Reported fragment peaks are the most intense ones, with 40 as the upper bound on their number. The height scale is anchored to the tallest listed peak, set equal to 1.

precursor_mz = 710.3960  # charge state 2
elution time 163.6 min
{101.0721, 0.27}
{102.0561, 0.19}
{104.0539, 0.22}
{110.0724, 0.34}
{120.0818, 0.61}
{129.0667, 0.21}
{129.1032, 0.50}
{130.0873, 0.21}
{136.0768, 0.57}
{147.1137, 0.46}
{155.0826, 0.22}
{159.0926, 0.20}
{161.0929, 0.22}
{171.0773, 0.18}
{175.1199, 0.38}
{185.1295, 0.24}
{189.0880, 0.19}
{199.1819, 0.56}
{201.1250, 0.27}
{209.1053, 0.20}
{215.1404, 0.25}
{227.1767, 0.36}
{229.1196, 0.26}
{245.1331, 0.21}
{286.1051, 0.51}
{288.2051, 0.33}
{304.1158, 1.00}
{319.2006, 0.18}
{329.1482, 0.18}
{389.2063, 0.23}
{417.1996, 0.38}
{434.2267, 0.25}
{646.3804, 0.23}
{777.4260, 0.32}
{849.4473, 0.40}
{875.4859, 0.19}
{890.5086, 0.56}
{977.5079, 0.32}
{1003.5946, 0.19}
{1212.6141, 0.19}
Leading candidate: TSDLILMVLDATK, 99%
Modifications: none; Chemical formula: C62H110N14O21S; Mass error: +5.9 ppm; Explained intensity: 59%; Cleavages seen: 9 of 12; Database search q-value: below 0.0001; Protein's organism: Candida albicans; Precursor neutral mass: 1418.777 Da
Ions assigned:
{101.0721, 0.27} "?"
{102.0561, 0.19} "?"
{104.0539, 0.22} "immonium M"
{110.0724, 0.34} "?"
{120.0818, 0.61} "?"
{129.0667, 0.21} "?"
{129.1032, 0.50} "y1-H2O+"
{130.0873, 0.21} "y1-NH3+"
{136.0768, 0.57} "?"
{147.1137, 0.46} "y1+"
{155.0826, 0.22} "?"
{159.0926, 0.20} "?"
{161.0929, 0.22} "a2+"
{171.0773, 0.18} "b2-H2O+"
{175.1199, 0.38} "?"
{185.1295, 0.24} "?"
{189.0880, 0.19} "b2+"
{199.1819, 0.56} "LI-CO internal"
{201.1250, 0.27} "DL-CO internal"
{209.1053, 0.20} "?"
{215.1404, 0.25} "?"
{227.1767, 0.36} "LI internal"
{229.1196, 0.26} "DL internal"
{245.1331, 0.21} "LM internal"
{286.1051, 0.51} "b3-H2O+"
{288.2051, 0.33} "?"
{304.1158, 1.00} "b3+"
{319.2006, 0.18} "y3+"
{329.1482, 0.18} "?"
{389.2063, 0.23} "a4+"
{417.1996, 0.38} "b4+"
{434.2267, 0.25} "y4+"
{646.3804, 0.23} "y6+"
{777.4260, 0.32} "y7+"
{849.4473, 0.40} "?"
{875.4859, 0.19} "?"
{890.5086, 0.56} "y8+"
{977.5079, 0.32} "?"
{1003.5946, 0.19} "y9+"
{1212.6141, 0.19} "?"

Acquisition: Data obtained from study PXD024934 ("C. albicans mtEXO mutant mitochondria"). Sample species: Candida albicans. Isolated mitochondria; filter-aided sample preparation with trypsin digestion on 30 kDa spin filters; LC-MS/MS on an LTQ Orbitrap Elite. Experimental condition: material: isolated mitochondria; extract: FASP trypsin digest. For digestion, trypsin was used. Fragment spectra were generated by HCD and measured on LTQ Orbitrap Elite.